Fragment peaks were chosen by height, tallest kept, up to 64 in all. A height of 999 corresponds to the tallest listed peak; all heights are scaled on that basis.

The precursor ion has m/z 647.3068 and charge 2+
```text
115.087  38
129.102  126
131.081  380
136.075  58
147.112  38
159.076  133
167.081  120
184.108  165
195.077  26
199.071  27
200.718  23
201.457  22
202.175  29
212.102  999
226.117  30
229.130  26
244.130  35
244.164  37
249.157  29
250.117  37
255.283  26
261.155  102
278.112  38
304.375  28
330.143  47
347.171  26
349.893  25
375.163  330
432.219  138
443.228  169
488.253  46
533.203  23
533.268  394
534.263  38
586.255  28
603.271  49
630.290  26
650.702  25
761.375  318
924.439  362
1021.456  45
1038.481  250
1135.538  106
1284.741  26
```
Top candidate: SAPNYLDTGNNK
Conf.: 99%
Mods: none
Chemical formula: C54H84N16O21
Calculated monoisotopic mass: 1292.5997 Da
Neutral mass: 1292.599 Da
Fragment matches: y1-H2O at 129.102 | a2 at 131.081 | immonium Y at 136.075 | y1 at 147.112 | b2 at 159.076 | int(PN-CO) at 184.108 | int(PN) at 212.102 | y2-NH3 at 244.130 | int(NY-CO) at 250.117 | y2 at 261.155 | int(NY) at 278.112 | int(PNY) at 375.163 | y4 at 432.219 | y5 at 533.268 | int(PNYLD) at 603.271 | y7 at 761.375 | y8 at 924.439 | y9-NH3 at 1021.456 | y9 at 1038.481 | y10 at 1135.538

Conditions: The sample was prepared from Prorocentrum donghaiense. Experimental condition: material: cells (field phytoplankton); setting: coastal sea, dinoflagellate bloom area; extract: tryptic peptides, high-pH reversed-phase fraction. The digesting enzyme was trypsin. Fragment spectra were generated by HCD and measured on Q Exactive HF.